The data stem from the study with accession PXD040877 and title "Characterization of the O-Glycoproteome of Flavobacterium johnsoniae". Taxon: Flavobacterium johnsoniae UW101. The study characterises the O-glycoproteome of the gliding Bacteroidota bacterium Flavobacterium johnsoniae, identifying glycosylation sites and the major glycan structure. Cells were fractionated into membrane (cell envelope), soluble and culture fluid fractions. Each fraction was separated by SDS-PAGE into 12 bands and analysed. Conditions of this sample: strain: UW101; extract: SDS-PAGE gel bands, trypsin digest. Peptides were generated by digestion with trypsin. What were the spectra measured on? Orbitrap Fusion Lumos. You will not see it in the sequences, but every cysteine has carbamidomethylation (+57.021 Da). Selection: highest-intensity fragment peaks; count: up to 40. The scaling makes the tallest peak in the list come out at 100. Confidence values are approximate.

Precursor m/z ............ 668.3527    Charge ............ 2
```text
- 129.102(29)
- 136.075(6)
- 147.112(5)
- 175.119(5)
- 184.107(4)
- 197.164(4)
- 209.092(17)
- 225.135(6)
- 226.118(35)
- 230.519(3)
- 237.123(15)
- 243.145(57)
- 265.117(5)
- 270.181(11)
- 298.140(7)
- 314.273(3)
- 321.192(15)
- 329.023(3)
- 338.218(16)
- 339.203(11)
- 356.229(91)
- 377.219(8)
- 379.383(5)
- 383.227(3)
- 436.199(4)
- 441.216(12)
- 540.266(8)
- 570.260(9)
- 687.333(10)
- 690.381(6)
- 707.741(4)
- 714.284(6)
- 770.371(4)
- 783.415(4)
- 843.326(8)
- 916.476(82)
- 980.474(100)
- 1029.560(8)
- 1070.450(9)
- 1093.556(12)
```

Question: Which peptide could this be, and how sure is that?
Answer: NKIPEAIEFM(+15.99)K
Chance of being right: 0.99
Other possibilities: nothing close

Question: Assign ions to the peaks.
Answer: 129.10 (y1-H2O), 147.11 (y1), 225.14 (b2-H2O), 226.12 (b2-NH3), 243.15 (b2), 298.14 (int(PEA)), 338.22 (b3-H2O), 339.20 (b3-NH3), 356.23 (b3), 377.22 (y3-CH4SO), 441.22 (y3), 540.27 (int(PEAIE)), 570.26 (y4), 687.33 (int(PEAIEF)), 690.38 (y6-CH4SO), 916.48 (y8-CH4SO), 980.47 (y8), 1029.56 (y9-CH4SO), 1093.56 (y9)

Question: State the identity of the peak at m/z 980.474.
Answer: The annotation at m/z 980.474 is y8, which stands for the last 8 residues (PEAIEFMK), charge 1+.

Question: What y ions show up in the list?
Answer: y1, y3, y4, y8 and y9.

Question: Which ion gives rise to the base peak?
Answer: m/z 980.474, ion y8, the last 8 residues (PEAIEFMK), charge 1+.